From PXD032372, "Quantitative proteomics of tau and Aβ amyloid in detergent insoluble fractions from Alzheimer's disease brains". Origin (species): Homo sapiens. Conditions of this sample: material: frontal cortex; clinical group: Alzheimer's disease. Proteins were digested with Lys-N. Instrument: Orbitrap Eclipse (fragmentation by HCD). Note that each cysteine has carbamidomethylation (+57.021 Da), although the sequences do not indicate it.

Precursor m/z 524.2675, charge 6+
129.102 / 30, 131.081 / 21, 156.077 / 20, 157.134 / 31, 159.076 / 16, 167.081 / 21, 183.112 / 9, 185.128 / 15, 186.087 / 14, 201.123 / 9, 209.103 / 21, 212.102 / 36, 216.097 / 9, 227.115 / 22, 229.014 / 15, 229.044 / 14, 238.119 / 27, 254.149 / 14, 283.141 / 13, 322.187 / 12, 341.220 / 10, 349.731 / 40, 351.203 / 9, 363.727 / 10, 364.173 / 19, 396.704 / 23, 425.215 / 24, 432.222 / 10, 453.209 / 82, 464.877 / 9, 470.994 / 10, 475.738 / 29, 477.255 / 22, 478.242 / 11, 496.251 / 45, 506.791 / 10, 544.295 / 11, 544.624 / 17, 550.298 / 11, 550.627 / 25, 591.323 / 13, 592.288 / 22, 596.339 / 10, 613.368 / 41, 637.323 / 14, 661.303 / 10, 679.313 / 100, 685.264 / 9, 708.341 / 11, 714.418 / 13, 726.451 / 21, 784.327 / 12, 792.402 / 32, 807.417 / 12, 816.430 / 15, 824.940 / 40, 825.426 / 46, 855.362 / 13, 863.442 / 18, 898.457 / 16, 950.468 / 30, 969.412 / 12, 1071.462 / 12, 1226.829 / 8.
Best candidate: KKVADALTNAVAHVDDM(+15.99)PNALSALSDLHAH (high)
Mods: oxidation on M17
Chemical formula: C134H218N40O45S
Explained intensity: 64%
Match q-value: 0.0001
Protein: Hemoglobin subunit alpha (HBA1, P69905)
Residues the ladder does not order: V3-A6, T8-A10, V11-D16, P18-L21
Fragment matches:
y1 156.077
y2 227.115
y3 364.173
y4 477.255
y5 592.288
y6 679.313
y7 792.402
y7(2+) 396.704
y8 863.442
y8(2+) 432.222
y9 950.468
y9(2+) 475.738
b2(2+) 129.102
b6 613.368
b7 726.451
b7(2+) 363.727
b10(2+) 506.791
b16(2+) 824.940
b16(3+) 550.298
b17(2+) 898.457
y2-H2O 209.103
y6-H2O 661.303
b6-NH3 596.339
b16-NH3(2+) 816.430
int SA-CO 131.081
int AL-CO 157.134
int SA 159.076
int LS-H2O 183.112
int AL 185.128
int NA 186.087
int LS 201.123
int PN 212.102
int TN 216.097
int PNA 283.141
int LHA 322.187
int SDLH 453.209